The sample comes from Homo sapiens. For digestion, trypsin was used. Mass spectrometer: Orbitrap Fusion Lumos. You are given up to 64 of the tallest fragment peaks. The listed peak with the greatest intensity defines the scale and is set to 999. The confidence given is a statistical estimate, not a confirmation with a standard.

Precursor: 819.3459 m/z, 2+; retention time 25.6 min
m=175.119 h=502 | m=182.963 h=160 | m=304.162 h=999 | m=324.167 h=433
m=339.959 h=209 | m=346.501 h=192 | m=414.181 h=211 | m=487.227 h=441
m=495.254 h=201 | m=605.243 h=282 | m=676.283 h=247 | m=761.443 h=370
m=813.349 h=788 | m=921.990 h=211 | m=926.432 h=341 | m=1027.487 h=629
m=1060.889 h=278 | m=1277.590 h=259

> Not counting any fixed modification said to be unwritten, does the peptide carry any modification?
Yes. Modification(s): carbamidomethylation on C3.

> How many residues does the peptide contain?
A total of 14 residues.

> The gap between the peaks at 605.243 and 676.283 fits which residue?
Difference 71.040, in line with alanine (A) (residue mass 71.037).

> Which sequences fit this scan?
EAC[Carbamidomethyl]SYTIHAEGDER
Est. probability: 99%

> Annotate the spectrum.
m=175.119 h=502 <y1> | m=182.963 h=160 <unknown> | m=304.162 h=999 <y2> | m=324.167 h=433 <unknown>
m=339.959 h=209 <unknown> | m=346.501 h=192 <unknown> | m=414.181 h=211 <unknown> | m=487.227 h=441 <unknown>
m=495.254 h=201 <unknown> | m=605.243 h=282 <y5> | m=676.283 h=247 <y6> | m=761.443 h=370 <unknown>
m=813.349 h=788 <y7> | m=921.990 h=211 <unknown> | m=926.432 h=341 <y8> | m=1027.487 h=629 <y9>
m=1060.889 h=278 <unknown> | m=1277.590 h=259 <y11>

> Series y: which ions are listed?
y1, y2, y5, y6, y7, y8, y9 and y11.

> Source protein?
Malonate--CoA ligase ACSF3, mitochondrial (ACSF3, Q4G176), residues 397 to 410.

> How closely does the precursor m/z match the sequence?
Theoretical m/z 819.3467; mass error -0.9 ppm.

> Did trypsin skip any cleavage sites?
Zero missed sites.